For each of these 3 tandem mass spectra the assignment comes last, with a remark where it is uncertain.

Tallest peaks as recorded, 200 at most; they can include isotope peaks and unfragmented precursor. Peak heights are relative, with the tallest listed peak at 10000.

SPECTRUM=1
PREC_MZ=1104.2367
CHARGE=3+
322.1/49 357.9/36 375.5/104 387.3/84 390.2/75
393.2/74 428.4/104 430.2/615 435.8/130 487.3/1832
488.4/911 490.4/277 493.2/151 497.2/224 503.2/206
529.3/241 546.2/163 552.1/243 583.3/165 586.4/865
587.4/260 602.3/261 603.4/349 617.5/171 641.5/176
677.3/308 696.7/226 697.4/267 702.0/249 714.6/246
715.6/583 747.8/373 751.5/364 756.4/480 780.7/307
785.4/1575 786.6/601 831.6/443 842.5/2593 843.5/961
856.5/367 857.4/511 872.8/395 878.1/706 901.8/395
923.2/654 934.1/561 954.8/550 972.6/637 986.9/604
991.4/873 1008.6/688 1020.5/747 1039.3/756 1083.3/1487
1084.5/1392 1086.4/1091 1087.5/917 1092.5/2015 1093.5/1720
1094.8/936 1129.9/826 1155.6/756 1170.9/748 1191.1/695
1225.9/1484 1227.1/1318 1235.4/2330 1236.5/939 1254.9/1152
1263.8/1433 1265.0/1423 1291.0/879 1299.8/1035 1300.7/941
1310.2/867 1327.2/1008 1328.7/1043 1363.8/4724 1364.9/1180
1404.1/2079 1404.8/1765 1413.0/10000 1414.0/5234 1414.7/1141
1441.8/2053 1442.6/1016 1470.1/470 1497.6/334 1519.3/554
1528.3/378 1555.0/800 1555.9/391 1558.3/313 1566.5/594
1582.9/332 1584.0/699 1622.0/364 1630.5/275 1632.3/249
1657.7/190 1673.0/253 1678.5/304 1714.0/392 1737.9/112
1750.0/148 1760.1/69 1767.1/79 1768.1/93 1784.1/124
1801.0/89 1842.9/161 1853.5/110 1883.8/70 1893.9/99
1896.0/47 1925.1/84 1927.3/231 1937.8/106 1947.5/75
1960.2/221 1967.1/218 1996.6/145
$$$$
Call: ASLDRPFTNLESAFYSIVGLSSLGAQVPD[Carbamidomethyl]AK 0.35; or other 0.65
Labelled peaks:
- y4, 487.3
- y5, 586.4
- y6, 714.6
- y7, 785.4
- y8, 842.5
- y11, 1129.9
- y13, 1299.8
- y15++, 756.4
- b13++, 702.0
- b23++, 1235.4
- b24++, 1263.8
- b27++, 1413.0
- b30++, 1582.9
- y6-NH3, 697.4
- y25-H2O++, 1327.2
- b24-H2O++, 1254.9
- b27-H2O++ or b27-NH3++, 1404.1
- y5 isotope, 587.4
- y7 isotope, 786.6
- y8 isotope, 843.5
- y13 isotope, 1300.7

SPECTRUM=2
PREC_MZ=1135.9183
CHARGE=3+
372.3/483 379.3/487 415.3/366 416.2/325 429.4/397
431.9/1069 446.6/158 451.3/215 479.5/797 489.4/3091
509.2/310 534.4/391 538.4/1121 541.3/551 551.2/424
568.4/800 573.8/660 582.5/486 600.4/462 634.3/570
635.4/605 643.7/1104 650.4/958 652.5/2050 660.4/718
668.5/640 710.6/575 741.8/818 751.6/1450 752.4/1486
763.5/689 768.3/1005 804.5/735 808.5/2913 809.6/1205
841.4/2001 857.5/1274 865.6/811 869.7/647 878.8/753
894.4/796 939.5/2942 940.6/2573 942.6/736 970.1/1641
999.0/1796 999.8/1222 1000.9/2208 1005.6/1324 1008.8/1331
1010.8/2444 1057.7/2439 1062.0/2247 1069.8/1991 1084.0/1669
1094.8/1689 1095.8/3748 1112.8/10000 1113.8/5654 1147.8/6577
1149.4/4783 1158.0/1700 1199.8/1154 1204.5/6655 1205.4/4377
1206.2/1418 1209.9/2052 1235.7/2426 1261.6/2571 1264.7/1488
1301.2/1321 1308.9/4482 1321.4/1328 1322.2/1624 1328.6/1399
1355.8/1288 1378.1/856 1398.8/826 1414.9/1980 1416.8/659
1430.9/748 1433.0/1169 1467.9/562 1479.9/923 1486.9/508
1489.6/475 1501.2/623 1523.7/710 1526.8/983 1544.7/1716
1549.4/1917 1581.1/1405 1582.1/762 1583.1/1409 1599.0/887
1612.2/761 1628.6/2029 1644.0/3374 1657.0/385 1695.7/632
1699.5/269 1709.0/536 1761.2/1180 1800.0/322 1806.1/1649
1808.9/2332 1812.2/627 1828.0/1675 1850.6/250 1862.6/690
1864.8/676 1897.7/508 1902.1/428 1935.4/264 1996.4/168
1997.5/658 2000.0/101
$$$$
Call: [Carbamyl]-LAKDSNTILLPSNPGDVTSMVAQAMGVYGALTK 0.35; or other 0.65
Labelled peaks:
- y5, 489.4
- y6, 652.5
- y7, 751.6
- y8, 808.5
- y9, 939.5
- y10, 1010.8
- y13, 1308.9
- y15, 1526.8
- y20, 1996.4
- y20++, 999.0
- y23++, 1147.8
- y24++, 1204.5
- b10, 1112.8
- b26++, 1328.6
- b27++, 1378.1
- b30++, 1523.7
- y6-NH3, 635.4
- y17-H2O, 1709.0
- y31-H2O++, 1581.1
- b10-H2O, 1094.8
- b10-NH3, 1095.8
- b11 or y12, 1209.9
- y8 isotope, 809.6
- b10 isotope, 1113.8

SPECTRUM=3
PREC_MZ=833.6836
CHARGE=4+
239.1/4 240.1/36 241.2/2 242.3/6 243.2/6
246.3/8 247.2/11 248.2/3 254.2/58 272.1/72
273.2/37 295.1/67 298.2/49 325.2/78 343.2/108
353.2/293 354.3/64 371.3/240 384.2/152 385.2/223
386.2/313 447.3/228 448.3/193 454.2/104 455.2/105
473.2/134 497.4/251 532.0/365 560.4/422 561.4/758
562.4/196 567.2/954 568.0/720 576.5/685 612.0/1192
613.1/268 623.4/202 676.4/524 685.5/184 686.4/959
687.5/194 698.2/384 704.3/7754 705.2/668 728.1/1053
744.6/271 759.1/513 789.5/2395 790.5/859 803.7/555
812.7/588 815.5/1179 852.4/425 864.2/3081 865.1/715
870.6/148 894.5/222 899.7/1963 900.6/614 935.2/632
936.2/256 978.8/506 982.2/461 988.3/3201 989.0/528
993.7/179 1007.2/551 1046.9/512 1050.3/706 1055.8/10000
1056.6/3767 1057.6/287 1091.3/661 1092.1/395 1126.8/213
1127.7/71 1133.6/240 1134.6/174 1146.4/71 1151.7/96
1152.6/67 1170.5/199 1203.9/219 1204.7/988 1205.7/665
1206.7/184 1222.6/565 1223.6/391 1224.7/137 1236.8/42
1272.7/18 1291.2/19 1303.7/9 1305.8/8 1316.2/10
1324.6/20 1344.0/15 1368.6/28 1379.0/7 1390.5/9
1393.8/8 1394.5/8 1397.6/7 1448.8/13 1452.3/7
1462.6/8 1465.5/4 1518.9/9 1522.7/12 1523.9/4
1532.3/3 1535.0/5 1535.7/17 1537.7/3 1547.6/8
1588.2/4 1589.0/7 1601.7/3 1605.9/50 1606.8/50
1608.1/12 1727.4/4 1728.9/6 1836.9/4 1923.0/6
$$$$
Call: LASVPAGGAVAVSAAPGSAAPAAGSAPAAAEEKKDE[Carbamidomethyl]K 0.30; or LASVPAGGAVAVSAAPGSAAPAAGSAPAAAEEKKD[Carbamidomethyl]EK 0.30; or LASVPAGGAVAVSAAPGSAAPAAGSAPAAAE[Carbamidomethyl]EKKDEK 0.05; or LASVPAGGAVAVSAAPGSAAPAAGSAPAAAEE[Carbamidomethyl]KKDEK 0.05; or other 0.30
Labelled peaks (top candidate):
- y5, 704.3
- y14++, 744.6
- y17++, 864.2
- y18++, 899.7
- y19++, 935.2
- y20++, 978.8
- y21++, 1007.2
- y22++, 1055.8
- y23++, 1091.3
- y23+++, 728.1
- y24++, 1126.8
- y33+++, 988.3
- b4, 371.3
- b11, 894.5
- b15, 1222.6
- b15++, 612.0
- b20++, 803.7
- y5-H2O, 686.4
- b14-H2O, 1133.6
- b15-H2O, 1204.7
- b19-H2O++, 759.1
- y6-H2O or y16++, 815.5
- y5-H2O isotope, 687.5
- y5 isotope, 705.2
- b14-H2O isotope, 1134.6
- b15-H2O isotope, 1205.7
- b15 isotope, 1223.6

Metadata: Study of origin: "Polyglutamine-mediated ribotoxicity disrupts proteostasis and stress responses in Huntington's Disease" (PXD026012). The study's record names Homo sapiens and Mus musculus. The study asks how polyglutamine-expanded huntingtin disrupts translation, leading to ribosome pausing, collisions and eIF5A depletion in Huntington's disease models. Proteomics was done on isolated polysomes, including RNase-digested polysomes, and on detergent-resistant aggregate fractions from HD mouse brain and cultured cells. Polysome or detergent-resistant aggregate proteins precipitated with methanol-chloroform, reduced, alkylated and trypsin digested in urea. Peptides were separated by nanoLC on a C18 EASY-Spray column and analysed by data-dependent MS/MS on a Q Exactive Plus or Orbitrap Elite. Digestion of the proteins employed trypsin. Fragments were measured at unit resolution, so match them within 0.5 m/z.